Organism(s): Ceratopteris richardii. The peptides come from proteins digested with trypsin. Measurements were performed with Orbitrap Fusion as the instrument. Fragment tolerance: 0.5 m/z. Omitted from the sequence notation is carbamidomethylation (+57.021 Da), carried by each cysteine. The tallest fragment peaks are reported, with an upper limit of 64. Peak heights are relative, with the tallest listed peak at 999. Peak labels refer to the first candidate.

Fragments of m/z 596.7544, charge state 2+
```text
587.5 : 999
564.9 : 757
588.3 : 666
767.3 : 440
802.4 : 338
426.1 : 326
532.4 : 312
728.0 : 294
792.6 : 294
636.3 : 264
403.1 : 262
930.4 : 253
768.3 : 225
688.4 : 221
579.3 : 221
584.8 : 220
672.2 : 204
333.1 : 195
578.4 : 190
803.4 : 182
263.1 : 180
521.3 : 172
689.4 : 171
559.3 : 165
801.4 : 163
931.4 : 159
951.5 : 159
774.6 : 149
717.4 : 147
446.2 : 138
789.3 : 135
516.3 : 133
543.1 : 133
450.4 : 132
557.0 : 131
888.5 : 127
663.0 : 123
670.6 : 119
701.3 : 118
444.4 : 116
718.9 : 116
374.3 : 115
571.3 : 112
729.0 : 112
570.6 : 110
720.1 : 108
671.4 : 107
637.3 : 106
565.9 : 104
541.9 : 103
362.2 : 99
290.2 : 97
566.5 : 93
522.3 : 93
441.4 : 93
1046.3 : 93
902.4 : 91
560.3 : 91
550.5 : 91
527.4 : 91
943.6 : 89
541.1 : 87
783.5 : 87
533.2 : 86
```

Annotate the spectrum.
374.3: y3 +VQK, 521.3: y4 +F, 636.3: y5 +D, 767.3: y6 +M, 930.4: y7 +Y, 263.1: b2 +M[+15.9949]D, 426.1: b3 +Y, 672.2: b5 +MD, 1046.3: b8 +FVQ, 587.5: p-H2O^2, 637.3: y5 13C, 768.3: y6 13C, 931.4: y7 13C

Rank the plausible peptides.
M[+15.9949]DYMDFVQK
Match probability: 0.99

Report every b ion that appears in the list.
b2, b3, b5 and b8.

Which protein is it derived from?
Glucose-1-phosphate adenylyltransferase (KP509_28G042900, A0A8T2RD98), residues 227 to 235 (not unique: other genes encoding it, 1).